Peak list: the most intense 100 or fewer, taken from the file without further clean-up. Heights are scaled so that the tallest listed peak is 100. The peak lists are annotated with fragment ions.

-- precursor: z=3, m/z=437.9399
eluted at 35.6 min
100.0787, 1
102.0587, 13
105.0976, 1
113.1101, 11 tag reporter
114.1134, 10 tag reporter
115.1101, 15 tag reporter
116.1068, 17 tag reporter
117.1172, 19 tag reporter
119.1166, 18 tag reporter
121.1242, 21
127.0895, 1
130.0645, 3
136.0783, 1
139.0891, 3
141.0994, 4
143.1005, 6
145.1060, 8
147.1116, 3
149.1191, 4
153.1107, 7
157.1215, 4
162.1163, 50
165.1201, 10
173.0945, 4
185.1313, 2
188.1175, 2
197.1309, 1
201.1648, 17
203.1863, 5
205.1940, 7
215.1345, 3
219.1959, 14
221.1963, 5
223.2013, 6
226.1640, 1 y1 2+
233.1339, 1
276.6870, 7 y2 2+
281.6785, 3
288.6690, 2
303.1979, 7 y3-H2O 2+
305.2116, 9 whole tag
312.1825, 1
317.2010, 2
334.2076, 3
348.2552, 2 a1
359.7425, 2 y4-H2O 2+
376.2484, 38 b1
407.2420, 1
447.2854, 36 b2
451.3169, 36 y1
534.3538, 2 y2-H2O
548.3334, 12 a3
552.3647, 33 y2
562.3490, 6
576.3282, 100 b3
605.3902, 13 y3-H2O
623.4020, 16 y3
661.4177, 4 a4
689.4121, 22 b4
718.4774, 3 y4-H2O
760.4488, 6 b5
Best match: [iTRAQ8plex]-AAELATK[iTRAQ8plex]
Est. probability: 0.95
PTMs: an iTRAQ 8-plex tag on the N-terminus and an iTRAQ 8-plex tag on K7
Molecular formula: C44[13C]14H102N14[15N]2O17
Monoisotopic mass: 1310.8019 Da
Mass error: -3.1 ppm
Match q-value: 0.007
Order not fixed by the main ion series: none

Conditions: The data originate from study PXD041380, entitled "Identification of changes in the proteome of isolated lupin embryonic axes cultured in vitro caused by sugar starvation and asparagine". The study covers Lupinus albus and Lupinus mutabilis. The study asks how sugar starvation and asparagine feeding change the proteome of lupin embryonic axes, with a focus on lipid breakdown, peroxisomes and autophagy. Embryonic axes of white lupin and Andean lupin were isolated from imbibed seeds and cultured for 96 h in the dark on Heller medium with or without 60 mM sucrose, each with or without 35 mM asparagine. Proteins were compared by multiplexed iTRAQ labelling in three independent experiments. Sample conditions: material: embryonic axes; time: 96 h in vitro culture; medium: Heller medium. The proteins underwent trypsin digestion. Acquisition instrument: Q Exactive.